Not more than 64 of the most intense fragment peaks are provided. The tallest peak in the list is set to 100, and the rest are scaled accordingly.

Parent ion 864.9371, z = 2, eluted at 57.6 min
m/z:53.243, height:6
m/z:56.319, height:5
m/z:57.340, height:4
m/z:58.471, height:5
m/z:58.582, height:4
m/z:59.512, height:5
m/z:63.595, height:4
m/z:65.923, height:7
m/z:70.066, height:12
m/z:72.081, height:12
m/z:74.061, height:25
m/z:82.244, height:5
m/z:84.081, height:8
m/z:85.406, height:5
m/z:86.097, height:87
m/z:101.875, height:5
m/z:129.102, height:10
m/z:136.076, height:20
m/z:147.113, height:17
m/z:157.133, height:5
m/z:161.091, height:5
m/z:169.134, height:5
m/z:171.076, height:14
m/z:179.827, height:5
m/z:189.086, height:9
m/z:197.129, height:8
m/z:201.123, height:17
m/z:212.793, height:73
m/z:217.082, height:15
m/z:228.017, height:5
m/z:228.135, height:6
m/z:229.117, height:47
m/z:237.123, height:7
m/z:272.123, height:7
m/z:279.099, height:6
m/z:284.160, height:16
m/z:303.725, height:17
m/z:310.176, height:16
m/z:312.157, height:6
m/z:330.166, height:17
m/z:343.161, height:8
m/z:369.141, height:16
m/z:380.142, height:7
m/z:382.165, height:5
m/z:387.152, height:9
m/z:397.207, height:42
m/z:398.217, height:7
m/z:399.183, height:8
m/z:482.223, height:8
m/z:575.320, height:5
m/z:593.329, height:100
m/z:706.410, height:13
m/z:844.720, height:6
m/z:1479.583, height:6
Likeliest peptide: IDTSTYDGGIIPVSYK [90%]
Formula: C78H121N17O27
Calculated mass: 1727.8618 Da
Precursor error: -1.2 ppm
Order taken from the database: I1-D2, S4-I10, P12-V13
Matched peaks: 147.113: y1 +K; 310.176: y2 +Y; 397.207: y3 +S; 593.329: y5 +PV; 706.410: y6 +I; 229.117: b2 +ID; 330.166: b3 +T; 129.102: y1-H2O; 575.320: y5-H2O; 312.157: b3-H2O; 399.183: b4-H2O; 201.123: a2; 161.091: internal TS-CO; 169.134: internal PV-CO; 171.076: internal TS-H2O; 189.086: internal TS; 197.129: internal PV; 217.082: internal DT; 228.135: internal GGI; 279.099: internal YD; 284.160: internal PVS; 343.161: internal DGGI; 380.142: internal TYD; 70.066: Imm-P; 72.081: Imm-V; 74.061: Imm-T; 84.081: Imm-K-NH3; 86.097: Imm-L/I; 136.076: Imm-Y

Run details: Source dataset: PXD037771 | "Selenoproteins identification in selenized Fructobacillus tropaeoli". organism=Fructobacillus tropaeoli. Sample details: strain: CRL 2034; material: cell-free extract; medium: MRSf; time: 24 h growth; extract: size-exclusion chromatography selenium peak fraction, trypsin digest. Digestion: trypsin. Fragmentation by HCD; spectra measured on Q Exactive HF.